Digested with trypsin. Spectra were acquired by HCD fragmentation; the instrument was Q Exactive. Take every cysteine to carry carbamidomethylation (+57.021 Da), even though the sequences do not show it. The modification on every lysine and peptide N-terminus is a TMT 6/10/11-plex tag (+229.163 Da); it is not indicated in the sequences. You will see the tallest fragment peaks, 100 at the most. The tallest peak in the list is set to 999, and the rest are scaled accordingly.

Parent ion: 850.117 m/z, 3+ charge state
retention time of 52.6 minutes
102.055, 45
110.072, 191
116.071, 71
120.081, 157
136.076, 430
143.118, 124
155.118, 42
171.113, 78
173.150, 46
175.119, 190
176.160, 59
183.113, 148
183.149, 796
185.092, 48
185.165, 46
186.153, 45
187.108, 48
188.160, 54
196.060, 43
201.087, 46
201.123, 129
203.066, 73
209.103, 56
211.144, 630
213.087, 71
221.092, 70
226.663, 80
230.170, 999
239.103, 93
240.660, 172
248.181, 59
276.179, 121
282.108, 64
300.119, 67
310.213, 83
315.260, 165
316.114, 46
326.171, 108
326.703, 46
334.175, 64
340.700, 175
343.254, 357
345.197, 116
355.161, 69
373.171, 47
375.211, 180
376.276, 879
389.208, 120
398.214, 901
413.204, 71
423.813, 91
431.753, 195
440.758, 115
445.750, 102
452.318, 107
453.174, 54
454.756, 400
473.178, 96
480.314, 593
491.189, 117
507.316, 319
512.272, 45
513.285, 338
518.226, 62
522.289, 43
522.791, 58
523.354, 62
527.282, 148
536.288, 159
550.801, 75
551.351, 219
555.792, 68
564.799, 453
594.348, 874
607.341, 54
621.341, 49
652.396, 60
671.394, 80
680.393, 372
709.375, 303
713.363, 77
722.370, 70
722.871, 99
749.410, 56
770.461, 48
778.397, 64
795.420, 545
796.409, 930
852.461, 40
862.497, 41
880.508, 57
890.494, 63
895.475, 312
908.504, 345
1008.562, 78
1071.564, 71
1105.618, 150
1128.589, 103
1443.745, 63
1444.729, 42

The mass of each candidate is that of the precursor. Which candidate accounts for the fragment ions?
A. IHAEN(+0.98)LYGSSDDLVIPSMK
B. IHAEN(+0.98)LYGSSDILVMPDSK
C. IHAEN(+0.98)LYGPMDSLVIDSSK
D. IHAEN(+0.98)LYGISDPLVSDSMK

(D)
A count of matched b and y ions gives 18 for A, 16 for B, 16 for C and 26 for D.

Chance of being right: 0.99
Fragment assignments:
mz,ion
102.055,imm. E
110.072,imm. H
136.076,imm. Y
143.118,internal-GI-CO
171.113,internal-GI
183.113,internal-IS-H2O
183.149,internal-PL-CO
185.092,internal-DP-CO
187.108,internal-VS
201.087,internal-AE
201.123,internal-IS
203.066,internal-SD
209.103,internal-HA
211.144,internal-PL
213.087,internal-DP
221.092,internal-YG
230.170,intact tag
240.660,b2²⁺
276.179,b3²⁺
282.108,internal-SDP-H2O
300.119,internal-SDP
310.213,internal-PLV
315.260,a1
316.114,internal-AEN(+0.98)
326.171,internal-DPL
334.175,internal-LYG
340.700,b4²⁺
343.254,b1
373.171,internal-GISD
376.276,y1
389.208,b5-H2O²⁺
398.214,b5²⁺
413.204,internal-ISDP
445.750,b6-H2O²⁺
452.318,a2
453.174,internal-HAEN(+0.98)
454.756,b6²⁺
480.314,b2
507.316,y2
512.272,internal-PLVSD
523.354,a3
527.282,b7-H2O²⁺
536.288,b7²⁺
551.351,b3
555.792,b8-H2O²⁺
564.799,b8²⁺
594.348,y3
621.341,b9²⁺
652.396,a4
680.393,b4
709.375,y4
713.363,b11-H2O²⁺
722.370,b11²⁺
722.871,b11²⁺ isotope
778.397,b5-NH3
795.420,b5
796.409,y5
880.508,a6
890.494,b6-H2O
895.475,y6
908.504,b6
1008.562,y7
1071.564,b7
1105.618,y8
1128.589,b8
1443.745,b11